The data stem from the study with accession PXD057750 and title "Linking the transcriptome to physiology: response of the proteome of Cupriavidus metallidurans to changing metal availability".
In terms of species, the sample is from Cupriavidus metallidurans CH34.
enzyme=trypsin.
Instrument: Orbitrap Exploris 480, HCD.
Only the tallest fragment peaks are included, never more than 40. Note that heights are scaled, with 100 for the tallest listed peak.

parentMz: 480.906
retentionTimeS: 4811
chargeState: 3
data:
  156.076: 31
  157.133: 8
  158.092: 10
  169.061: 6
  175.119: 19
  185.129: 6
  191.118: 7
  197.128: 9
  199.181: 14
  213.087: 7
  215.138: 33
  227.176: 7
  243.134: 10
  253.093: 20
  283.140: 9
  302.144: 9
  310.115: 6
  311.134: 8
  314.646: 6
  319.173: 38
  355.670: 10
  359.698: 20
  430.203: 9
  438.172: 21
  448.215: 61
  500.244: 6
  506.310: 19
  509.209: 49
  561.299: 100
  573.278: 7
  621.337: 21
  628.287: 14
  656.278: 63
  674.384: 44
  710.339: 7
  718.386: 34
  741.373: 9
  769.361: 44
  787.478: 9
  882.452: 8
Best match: EGAALAFAHGFNVH - 75%; else other - 25%
Neutral mass: 1439.696 Da
Fragment assignments: 156.076 = y1+ | 355.670 = y6++ | 311.134 = b4-H2O+ | 710.339 = y6+ | 573.278 = y5+ | 169.061 = b2-H2O+ | 500.244 = y9++